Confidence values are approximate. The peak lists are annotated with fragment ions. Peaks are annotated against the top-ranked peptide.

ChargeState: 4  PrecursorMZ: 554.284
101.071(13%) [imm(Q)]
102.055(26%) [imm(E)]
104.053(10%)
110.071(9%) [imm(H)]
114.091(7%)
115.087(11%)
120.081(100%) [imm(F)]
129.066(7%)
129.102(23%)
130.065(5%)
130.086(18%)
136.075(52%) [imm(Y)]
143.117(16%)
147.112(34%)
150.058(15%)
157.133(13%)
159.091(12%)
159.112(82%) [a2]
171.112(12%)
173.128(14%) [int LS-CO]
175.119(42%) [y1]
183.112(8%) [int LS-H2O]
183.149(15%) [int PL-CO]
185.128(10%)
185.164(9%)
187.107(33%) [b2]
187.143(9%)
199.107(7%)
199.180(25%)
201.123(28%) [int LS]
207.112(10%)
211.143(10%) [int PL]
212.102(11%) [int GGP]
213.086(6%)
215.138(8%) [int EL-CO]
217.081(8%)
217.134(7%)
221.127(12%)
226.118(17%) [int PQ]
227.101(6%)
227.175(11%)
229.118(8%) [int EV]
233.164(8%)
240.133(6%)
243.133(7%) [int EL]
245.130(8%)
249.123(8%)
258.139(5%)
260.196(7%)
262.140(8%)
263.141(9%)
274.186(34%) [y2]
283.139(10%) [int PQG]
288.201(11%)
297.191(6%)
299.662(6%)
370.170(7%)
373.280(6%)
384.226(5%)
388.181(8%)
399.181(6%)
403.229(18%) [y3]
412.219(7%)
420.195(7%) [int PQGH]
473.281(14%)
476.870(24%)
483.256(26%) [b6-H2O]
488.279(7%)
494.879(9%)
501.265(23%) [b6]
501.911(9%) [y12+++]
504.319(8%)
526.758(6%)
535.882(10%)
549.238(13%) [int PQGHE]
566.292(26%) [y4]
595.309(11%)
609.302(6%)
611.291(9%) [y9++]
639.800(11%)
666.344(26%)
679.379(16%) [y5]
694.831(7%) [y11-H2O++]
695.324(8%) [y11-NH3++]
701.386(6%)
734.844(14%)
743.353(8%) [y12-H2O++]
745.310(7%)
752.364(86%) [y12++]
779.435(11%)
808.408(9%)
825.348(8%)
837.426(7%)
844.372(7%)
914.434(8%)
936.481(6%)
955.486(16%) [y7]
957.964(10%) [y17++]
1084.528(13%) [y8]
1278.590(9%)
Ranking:
1. SVLSGGPLPQGHEFELYEVR (99%)
Modifications: none
Chemical formula: C100H152N26O31
Monoisotopic mass: 2213.1117 Da
Bond coverage: 12 of 19
Neutral mass: 2213.107 Da
Order taken from the database: S1-V2, S4-G6, P7-L8, P9-G11, F14-E15

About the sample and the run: Sample: Homo sapiens. The protease used was trypsin. MS2 fragmentation method: HCD.